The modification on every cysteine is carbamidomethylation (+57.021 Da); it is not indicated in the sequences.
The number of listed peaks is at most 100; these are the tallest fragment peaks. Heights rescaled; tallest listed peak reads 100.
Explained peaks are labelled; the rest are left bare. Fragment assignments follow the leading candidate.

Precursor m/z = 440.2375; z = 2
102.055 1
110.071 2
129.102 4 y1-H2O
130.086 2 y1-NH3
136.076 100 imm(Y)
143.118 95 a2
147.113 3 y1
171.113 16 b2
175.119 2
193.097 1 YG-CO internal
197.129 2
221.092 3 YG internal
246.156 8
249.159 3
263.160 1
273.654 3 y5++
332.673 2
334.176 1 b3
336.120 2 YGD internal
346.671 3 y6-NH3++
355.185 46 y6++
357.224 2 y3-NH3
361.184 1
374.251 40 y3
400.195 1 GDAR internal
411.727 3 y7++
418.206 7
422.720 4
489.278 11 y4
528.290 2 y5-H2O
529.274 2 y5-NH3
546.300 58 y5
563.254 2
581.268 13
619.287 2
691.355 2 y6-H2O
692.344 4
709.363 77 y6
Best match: GLYGDARK
Match confidence: confident
Molecular formula: C38H62N12O12; Calculated mass: 878.4610 Da; Error: -0.6 ppm; Intensity explained: 90%; Bond coverage: 6 of 7; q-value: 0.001; Source protein: Vitellogenin domain-containing protein (RvY_01091-1, A0A1D1UL60); Residues: 2403-2410; Organism: Ramazzottius varieornatus

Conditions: Species in the dataset: Ramazzottius varieornatus and Hypsibius exemplaris. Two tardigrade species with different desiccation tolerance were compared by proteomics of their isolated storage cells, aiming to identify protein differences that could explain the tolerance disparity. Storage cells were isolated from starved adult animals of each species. Storage cells from 100 starved adults per replicate isolated in HBSS, filtered (35 µm), processed with iST kit (lysis, trypsin digestion); nanoLC C18 120 min gradient, Orbitrap Exploris 480 with FAIMS (CV -45/-60), DDA HCD. Conditions of this sample: material: storage cells; treatment: starved 48 h. Proteins were digested with trypsin. Instrument: Orbitrap Exploris 480, HCD.